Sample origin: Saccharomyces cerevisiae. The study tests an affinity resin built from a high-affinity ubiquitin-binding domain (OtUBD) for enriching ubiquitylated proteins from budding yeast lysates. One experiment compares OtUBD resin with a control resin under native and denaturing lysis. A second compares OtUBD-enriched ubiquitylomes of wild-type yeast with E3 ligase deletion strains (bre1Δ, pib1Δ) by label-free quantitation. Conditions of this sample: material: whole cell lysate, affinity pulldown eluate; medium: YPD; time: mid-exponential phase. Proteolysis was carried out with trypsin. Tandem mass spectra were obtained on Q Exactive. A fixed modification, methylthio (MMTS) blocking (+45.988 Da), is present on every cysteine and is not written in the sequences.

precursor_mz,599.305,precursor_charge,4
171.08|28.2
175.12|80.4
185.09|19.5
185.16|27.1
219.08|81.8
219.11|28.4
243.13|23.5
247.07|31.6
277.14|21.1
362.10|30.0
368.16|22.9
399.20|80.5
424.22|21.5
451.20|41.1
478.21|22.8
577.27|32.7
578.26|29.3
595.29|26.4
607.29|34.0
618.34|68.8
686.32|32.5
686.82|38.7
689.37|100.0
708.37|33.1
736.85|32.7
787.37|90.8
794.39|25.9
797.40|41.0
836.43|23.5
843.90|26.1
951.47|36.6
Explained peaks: 175.12 -> y1 | 797.40 -> y6 | 399.20 -> y6++ | 607.29 -> y10++ | 686.32 -> y12++ | 736.85 -> y13++ | 787.37 -> y14++ | 595.29 -> b5 | 708.37 -> b6 | 478.21 -> b4-H2O | 577.27 -> b5-H2O | 578.26 -> b5-NH3 | 219.08 -> internal MD-CO | 247.07 -> internal MD | 368.16 -> internal FGY | 686.82 -> y12++ 13C
What it could be:
* QFGYVILTTSAGIMDHEEARR, 90%
Modified residues: none; Explained intensity: 58%; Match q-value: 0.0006; Residues the ladder does not order: Q1-V5, S10-A11, G12-D15, H16-R20